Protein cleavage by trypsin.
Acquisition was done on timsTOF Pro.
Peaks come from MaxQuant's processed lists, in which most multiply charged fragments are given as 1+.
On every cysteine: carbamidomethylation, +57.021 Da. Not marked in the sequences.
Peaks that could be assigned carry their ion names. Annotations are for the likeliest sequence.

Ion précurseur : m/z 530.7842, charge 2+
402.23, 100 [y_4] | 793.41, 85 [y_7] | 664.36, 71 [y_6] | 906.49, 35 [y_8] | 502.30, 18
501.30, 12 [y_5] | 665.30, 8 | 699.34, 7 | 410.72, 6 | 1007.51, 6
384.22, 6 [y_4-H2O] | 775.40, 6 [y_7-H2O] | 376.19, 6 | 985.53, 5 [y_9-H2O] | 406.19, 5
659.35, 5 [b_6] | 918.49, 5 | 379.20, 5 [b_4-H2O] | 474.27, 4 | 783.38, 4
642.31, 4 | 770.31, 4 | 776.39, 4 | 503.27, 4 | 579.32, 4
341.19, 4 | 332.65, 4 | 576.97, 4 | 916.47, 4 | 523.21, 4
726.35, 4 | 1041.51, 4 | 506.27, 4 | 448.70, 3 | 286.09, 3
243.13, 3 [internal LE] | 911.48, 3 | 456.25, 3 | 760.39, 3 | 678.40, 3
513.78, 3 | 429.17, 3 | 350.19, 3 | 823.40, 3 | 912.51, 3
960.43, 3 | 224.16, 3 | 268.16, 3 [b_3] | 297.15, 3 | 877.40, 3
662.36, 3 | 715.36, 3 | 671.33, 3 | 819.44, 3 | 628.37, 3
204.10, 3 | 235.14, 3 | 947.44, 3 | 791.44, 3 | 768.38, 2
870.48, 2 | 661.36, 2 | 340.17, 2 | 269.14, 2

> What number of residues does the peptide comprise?
10 amino acid residues.

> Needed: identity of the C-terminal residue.
It is lysine (K).

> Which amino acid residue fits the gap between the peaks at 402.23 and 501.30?
The residue mass of valine (V) is 99.07, which matches the gap of 99.07.

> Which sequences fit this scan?
GPLEYVPSAK - confident

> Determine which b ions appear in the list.
b3 and b6.

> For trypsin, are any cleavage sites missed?
Missed cleavages: none.

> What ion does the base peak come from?
m/z: 402.23 | Ion: y_4 | Description: the last 4 residues (PSAK), charge 1+